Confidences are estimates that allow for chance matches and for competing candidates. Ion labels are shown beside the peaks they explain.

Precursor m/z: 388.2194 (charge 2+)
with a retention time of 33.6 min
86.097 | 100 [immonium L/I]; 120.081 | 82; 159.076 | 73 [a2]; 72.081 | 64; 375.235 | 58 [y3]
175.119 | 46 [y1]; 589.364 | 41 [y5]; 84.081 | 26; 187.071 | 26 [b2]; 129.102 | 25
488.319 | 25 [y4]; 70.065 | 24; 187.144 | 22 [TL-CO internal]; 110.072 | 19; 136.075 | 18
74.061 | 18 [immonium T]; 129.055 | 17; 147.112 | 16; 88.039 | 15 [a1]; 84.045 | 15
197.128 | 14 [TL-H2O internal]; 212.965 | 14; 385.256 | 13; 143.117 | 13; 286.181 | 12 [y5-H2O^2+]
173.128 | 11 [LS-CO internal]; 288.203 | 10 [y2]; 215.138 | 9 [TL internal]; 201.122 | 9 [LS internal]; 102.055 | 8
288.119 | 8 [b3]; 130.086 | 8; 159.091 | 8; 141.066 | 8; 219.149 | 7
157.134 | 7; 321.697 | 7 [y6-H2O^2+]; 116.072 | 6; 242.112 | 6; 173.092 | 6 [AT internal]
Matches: {"DATLSLR": "98%"}
Modifications: none | Molecular formula: C32H58N10O12 | Calculated mass: 774.4236 Da | Observed mass: 774.424 Da

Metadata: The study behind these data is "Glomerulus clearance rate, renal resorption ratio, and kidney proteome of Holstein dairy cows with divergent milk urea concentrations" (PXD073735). The sample was taken from Bos taurus. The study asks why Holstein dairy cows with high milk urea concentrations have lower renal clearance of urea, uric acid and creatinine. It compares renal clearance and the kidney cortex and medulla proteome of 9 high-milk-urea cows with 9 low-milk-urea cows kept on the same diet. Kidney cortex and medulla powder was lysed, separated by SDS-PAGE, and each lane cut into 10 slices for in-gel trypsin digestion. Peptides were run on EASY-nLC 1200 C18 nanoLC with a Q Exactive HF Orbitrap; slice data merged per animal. Sample conditions: strain: German Holstein; material: kidney cortex and medulla; medium: total mixed ration, 15% crude protein. Proteins were subjected to digestion with trypsin. Note that the instrument was Q Exactive HF.